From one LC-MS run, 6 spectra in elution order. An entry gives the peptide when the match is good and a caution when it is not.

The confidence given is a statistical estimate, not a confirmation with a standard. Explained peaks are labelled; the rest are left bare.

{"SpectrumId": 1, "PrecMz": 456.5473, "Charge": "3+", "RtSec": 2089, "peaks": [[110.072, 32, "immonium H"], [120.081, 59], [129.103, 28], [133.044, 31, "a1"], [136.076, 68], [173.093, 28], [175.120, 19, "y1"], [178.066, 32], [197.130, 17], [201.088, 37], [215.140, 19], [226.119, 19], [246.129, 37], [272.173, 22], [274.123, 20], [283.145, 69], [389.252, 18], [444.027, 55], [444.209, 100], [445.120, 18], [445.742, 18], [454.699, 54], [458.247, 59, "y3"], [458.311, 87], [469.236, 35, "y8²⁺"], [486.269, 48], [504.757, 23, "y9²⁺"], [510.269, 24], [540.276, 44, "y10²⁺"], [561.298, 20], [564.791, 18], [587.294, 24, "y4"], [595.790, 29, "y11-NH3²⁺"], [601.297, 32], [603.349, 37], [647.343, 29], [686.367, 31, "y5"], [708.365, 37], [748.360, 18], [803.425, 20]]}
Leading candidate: C(cam)QAAGGHVEPWR - near certain
Backbone bonds with an ion: 7 of 11

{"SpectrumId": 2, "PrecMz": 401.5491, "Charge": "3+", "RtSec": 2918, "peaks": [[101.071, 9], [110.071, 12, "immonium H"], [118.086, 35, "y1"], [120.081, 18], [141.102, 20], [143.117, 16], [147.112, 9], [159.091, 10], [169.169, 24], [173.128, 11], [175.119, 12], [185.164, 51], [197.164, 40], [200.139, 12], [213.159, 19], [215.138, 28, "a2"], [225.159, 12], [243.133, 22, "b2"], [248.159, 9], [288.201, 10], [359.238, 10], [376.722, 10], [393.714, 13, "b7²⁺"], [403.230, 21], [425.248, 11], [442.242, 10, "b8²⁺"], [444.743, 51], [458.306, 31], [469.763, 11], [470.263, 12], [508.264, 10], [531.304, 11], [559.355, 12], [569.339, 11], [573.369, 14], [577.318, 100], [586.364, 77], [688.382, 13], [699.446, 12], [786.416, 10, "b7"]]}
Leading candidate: LELVHHGPMAV - toss-up

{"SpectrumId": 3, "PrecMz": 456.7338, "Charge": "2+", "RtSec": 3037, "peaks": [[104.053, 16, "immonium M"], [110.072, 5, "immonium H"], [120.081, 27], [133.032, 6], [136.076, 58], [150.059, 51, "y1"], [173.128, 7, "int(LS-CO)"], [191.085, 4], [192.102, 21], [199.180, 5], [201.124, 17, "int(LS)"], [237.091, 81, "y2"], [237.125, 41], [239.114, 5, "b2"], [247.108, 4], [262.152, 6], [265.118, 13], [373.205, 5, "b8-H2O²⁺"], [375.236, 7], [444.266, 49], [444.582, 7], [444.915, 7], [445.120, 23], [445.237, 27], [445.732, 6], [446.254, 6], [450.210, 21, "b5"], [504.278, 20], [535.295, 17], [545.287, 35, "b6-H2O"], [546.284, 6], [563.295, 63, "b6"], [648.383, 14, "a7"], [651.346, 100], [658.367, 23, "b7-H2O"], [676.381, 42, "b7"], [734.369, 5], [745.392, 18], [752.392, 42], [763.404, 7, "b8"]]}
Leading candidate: HTGPGILSM - near certain
Backbone bonds with an ion: 5 of 8

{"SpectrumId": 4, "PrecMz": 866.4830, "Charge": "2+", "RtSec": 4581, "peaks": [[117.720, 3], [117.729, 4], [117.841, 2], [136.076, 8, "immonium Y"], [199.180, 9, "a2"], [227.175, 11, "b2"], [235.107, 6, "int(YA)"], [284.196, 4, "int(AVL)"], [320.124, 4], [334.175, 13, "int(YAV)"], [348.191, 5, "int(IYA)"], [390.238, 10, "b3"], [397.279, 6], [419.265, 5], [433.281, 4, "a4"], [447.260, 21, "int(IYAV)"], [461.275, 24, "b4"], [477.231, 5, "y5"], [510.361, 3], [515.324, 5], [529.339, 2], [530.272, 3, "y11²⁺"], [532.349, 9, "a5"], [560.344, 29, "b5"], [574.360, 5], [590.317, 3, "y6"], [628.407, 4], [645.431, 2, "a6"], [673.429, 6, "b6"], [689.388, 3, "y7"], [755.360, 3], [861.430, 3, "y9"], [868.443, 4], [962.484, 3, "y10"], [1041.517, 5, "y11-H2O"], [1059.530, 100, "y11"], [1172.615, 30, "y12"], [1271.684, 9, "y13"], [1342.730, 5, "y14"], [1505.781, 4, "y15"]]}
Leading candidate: LIYAVLPTGDVIGDSAK - near certain
Backbone bonds with an ion: 10 of 16

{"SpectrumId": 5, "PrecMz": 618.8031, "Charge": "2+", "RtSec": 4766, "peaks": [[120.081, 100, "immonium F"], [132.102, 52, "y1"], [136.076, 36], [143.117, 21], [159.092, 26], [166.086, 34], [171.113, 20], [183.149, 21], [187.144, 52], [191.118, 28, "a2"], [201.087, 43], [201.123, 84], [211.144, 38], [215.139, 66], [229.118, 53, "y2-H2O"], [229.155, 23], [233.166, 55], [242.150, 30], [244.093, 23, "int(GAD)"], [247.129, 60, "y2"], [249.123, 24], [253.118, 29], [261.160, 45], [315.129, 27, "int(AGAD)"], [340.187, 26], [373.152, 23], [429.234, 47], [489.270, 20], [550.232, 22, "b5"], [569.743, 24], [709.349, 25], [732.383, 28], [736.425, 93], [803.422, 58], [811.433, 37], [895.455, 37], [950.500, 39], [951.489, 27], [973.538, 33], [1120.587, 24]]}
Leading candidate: AFMEALQAGADI - likely

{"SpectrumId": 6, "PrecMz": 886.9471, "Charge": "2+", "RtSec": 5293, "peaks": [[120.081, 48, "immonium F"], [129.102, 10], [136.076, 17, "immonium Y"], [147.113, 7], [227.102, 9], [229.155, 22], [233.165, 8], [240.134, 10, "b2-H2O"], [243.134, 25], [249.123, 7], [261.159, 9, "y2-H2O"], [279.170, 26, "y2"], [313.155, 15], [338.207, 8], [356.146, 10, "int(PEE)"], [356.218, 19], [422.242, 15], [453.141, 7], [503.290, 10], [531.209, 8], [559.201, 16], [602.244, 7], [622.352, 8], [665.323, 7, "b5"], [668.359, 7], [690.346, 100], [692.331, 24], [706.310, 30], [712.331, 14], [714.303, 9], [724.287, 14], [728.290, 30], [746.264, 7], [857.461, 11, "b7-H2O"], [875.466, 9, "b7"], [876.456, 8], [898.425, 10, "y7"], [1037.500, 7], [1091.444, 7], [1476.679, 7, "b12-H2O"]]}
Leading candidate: EKPYFPIPEEYTFI - toss-up

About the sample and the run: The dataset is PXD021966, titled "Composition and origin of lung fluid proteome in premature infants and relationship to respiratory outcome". The sample derives from Homo sapiens. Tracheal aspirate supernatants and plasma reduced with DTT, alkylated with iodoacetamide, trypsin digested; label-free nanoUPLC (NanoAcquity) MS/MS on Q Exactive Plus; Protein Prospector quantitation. Protein cleavage by trypsin. Frag. method: HCD.